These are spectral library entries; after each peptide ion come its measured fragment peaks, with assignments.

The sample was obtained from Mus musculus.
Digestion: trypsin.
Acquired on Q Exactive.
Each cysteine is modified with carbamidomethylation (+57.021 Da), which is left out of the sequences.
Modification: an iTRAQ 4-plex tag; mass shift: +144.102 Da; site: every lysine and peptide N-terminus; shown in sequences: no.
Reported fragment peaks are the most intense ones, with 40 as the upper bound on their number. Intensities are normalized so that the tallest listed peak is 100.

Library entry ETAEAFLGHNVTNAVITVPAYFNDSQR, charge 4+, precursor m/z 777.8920
110.071 13 imm. H
120.081 20 imm. F
136.076 10 imm. Y
145.109 33 tag ion
169.097 11 internal-PA
175.119 12 y1
217.135 15
228.183 14
291.215 100
292.177 11
348.236 11
362.252 75
373.186 15 y3-NH3
390.209 22 y3
431.274 13
476.295 21
533.317 69
535.336 19
550.263 14
575.280 12 b4
602.341 13
607.800 31 b10 2+
620.353 29
646.313 17 b5
657.335 24 b11 2+
663.349 10
664.357 42
698.852 19 b12-H2O 2+
707.858 11 b12 2+
755.874 16 b13-H2O 2+
759.432 14
760.417 39
764.880 45 b13 2+
766.343 10 y6
791.397 11 b14-H2O 2+
793.386 17 b6
800.398 68 b14 2+
874.473 10
929.410 12 y7
1097.501 70 y9
Conf.: very high, 99%

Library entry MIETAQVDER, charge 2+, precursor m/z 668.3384
110.071 5
145.108 32 tag ion
158.092 6 y1-NH3
175.119 43 y1
200.103 7 internal-AQ
232.141 4
245.076 4 internal-DE
248.154 15 a1
269.124 6
273.168 8
276.149 31 b1
285.118 4
286.151 7 y2-H2O
287.135 8 y2-NH3
291.214 8
301.149 4 internal-TAQ
304.161 100 y2
374.215 7
389.233 9 b2
412.182 4
419.188 4 y3
443.275 5
487.299 5
518.278 16 b3
569.360 3
601.313 9 b4-H2O
619.324 9 b4
646.314 4 y5
651.346 3
672.351 6 b5-H2O
690.362 5 b5
707.388 4
716.350 4
717.352 10 y6
818.403 22 y7
929.430 4 y8-H2O
947.442 19 y8
1060.526 30 y9
1190.570 6
1191.566 44
Conf.: very high, 99%

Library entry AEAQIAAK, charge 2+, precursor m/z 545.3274
110.071 38
145.109 56 tag ion
158.092 11
161.092 11
163.118 21
171.076 18
175.119 59
188.150 19 a1
216.145 23 b1
228.182 14
242.113 15
246.157 12
272.149 10
289.162 52
291.215 100 y1
317.194 14 a2
328.203 19
345.189 29 b2
361.184 18
362.252 53 y2
388.233 15 a3
388.264 14
405.257 44
416.226 40 b3
432.221 17
433.253 14
433.289 55 y3
475.225 11
516.291 15
518.341 43
588.309 11
655.400 14
657.360 15
674.428 13 y5
728.406 15 b6
742.435 9
745.468 22 y6
874.513 14 y7
944.589 10
945.554 43
Conf.: very high, 99%

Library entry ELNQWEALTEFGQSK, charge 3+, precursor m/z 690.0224
110.071 15
120.081 78 imm. F
127.086 16
130.065 16
136.076 64
145.109 27 tag ion
159.092 32 imm. W
163.118 28
175.119 31
256.165 16
263.138 30
291.215 100 y1
328.079 25
341.135 14
378.247 33 y2
388.267 23
404.298 35
501.280 15 b3
556.358 33
563.329 32 y4
567.364 16
588.315 20
629.336 37 b4
649.378 22
664.416 53
681.283 30
698.314 17
705.364 21
710.395 27 y5
809.383 16
815.409 19 b5
832.384 21
835.361 18
867.433 16
901.403 15
919.414 15
940.486 15 y7
944.463 20 b6
953.487 21
1015.504 22 b7
Conf.: very high, 99%

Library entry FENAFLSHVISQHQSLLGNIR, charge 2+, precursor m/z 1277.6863
110.071 8 imm. H
145.109 11 tag ion
175.119 12 y1
225.098 4 internal-SH
264.183 6 a1
292.178 15 b1
324.166 4 internal-SHV
393.225 4 a2
421.220 14 b2
438.248 4
459.267 12 y4
507.269 8 a3
535.264 57 b3
572.352 10 y5
578.306 18 a4
604.297 5
605.299 6
606.301 100 b4
685.435 7 y6
708.347 7
725.374 28 a5
736.341 5 b5-NH3
753.369 56 b5
772.469 12 y7
866.454 21 b6
900.527 15 y8
935.474 16 b15 2+
953.487 13 b7
1037.585 18 y9
1062.547 6 a8
1072.531 11 b8-H2O
1090.544 8 b8
1165.640 8 y10
1189.608 6 b9
1252.676 25 y11
1365.759 29 y12
1464.831 18 y13
1601.891 10 y14
1688.914 15 y15
1802.020 5 y16
Conf.: very high, 99%